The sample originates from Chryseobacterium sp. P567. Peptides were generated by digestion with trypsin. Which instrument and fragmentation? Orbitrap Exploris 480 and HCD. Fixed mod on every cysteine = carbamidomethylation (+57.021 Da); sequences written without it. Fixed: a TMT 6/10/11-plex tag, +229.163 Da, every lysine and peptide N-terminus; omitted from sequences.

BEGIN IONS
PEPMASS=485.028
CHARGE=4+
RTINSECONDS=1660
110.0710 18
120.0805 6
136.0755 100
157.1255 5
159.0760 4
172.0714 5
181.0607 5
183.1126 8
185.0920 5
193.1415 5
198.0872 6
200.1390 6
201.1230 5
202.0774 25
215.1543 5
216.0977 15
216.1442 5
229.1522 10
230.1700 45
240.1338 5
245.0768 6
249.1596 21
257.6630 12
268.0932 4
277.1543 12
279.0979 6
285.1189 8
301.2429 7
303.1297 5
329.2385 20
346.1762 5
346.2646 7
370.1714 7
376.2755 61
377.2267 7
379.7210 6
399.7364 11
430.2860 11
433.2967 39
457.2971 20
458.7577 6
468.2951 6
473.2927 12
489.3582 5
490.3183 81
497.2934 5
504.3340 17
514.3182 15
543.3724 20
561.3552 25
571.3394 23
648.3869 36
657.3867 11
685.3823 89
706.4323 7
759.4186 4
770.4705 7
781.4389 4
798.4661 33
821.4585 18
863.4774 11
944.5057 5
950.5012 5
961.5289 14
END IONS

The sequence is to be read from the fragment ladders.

For the precursor at m/z 485.028 in charge state 4+, the neutral mass is 1936.083 Da.

y-ion ladder, read starting at the C-terminus, from H2O plus a proton (19.018):
y1 376.2755: +357.2577 = K(+229.16)
y2 490.3183: +114.0428 = N
y3 561.3552: +71.0369 = A
y4 648.3869: +87.0317 = S
y6 863.4774: +215.0905 = a gap (could be N + T, or Q + S, in either order)
The gap from the last y ion to the whole peptide (MH+) is 1073.61, which corresponds to a stretch that the mass alone does not identify

The b ions, taken from the N-terminus, build up from a proton (1.007):
b1 329.2385: +328.2312 = V with the terminal +229.16
b2 457.2971: +128.0586 = Q
b3 514.3182: +57.0211 = G
b4 571.3394: +57.0212 = G
b5 685.3823: +114.0429 = N
b6 798.4661: +113.0838 = L/I
b7 961.5289: +163.0628 = Y

Given the precursor mass, the b ion at 961.5289 and the y ion at 863.4774 break bonds that are 113.09 apart: L/I

The steps fix VQGGNLYL<215.0905>SANK, where a mass stands for residues that they leave open. Each L may be isoleucine.

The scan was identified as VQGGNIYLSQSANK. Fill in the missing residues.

215.0905 = SQ (calculated 215.091)
Its calculated mass is 1936.078 Da, and the precursor gives 1936.083.

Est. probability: 99%
Labelled peaks:
376.28  y1
490.32  y2
561.36  y3
648.39  y4
863.48  y6
329.24  b1
457.30  b2
514.32  b3
571.34  b4
685.38  b5
798.47  b6
961.53  b7
473.29  y2-NH3
759.42  y5-NH3
379.72  y5-H2O^2
497.29  b3-NH3
781.44  b6-NH3
944.51  b7-NH3
301.24  a1
657.39  a5
770.47  a6
159.08  internal SA
172.07  internal GN
183.11  internal LS-H2O
198.09  internal SQ-H2O
201.12  internal LS
216.10  internal SQ
249.16  internal IY-CO
277.15  internal IY
285.12  internal SQS-H2O
303.13  internal SQS
136.08  immonium Y
230.17  whole tag